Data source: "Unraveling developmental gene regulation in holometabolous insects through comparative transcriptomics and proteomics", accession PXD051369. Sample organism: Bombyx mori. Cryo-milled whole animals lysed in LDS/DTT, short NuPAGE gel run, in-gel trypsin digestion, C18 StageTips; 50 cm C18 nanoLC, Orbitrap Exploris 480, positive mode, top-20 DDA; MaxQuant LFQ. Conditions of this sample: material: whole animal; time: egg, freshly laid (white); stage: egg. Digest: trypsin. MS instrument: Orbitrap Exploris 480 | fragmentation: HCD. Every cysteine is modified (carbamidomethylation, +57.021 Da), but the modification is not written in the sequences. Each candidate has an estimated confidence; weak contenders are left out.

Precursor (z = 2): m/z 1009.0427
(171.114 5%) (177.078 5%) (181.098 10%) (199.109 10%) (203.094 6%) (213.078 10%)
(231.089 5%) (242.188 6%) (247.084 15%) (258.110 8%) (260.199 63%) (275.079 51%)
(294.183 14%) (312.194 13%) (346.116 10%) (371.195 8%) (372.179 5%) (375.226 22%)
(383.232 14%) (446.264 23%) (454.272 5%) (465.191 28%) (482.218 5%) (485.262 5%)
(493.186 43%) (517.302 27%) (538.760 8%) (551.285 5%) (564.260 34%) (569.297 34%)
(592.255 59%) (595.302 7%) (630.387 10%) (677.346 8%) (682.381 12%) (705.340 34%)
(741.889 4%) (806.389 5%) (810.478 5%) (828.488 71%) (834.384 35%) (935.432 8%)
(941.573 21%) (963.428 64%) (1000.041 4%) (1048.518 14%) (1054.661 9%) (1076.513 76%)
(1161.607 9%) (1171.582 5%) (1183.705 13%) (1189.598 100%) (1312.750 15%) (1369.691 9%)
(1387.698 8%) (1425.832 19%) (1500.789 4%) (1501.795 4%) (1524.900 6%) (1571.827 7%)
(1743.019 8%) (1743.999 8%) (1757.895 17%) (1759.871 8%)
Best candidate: HDAFVLEEILPTLAADLK and a sodium ion in place of a proton (+21.982 Da), position not fixed by the fragments
Confidence in the match: 90%
Observed mass: 2016.071 Da
What each peak is:
- int PT-CO, 171.114
- int PT-H2O, 181.098
- int PT, 199.109
- y2-H2O, 242.188
- a2, 247.084
- int AAD, 258.110
- y2, 260.199
- b2, 275.079
- int LPT-H2O, 294.183
- int LPT, 312.194
- b3, 346.116
- int LAAD, 371.195
- int LEE, 372.179
- y3, 375.226
- int PTLA, 383.232
- y4, 446.264
- int PTLAA, 454.272
- a4, 465.191
- int LEEI, 485.262
- b4, 493.186
- y5, 517.302
- b9 2+, 538.760
- a5, 564.260
- int PTLAAD, 569.297
- b5, 592.255
- b10 2+, 595.302
- y6, 630.387
- a6, 677.346
- b6, 705.340
- b13-H2O 2+, 741.889
- a7, 806.389
- y8-H2O, 810.478
- y8, 828.488
- b7, 834.384
- a8, 935.432
- y9, 941.573
- b8, 963.428
- p-H2O 2+, 1000.041
- a9, 1048.518
- y10, 1054.661
- b9, 1076.513
- a10, 1161.607
- b10-H2O, 1171.582
- y11, 1183.705
- b10, 1189.598
- y12, 1312.750
- b12-H2O, 1369.691
- b12, 1387.698
- y13, 1425.832
- b13, 1500.789
- b13 iso1, 1501.795
- y14, 1524.900
- b14, 1571.827
- y16, 1743.019
- b16, 1757.895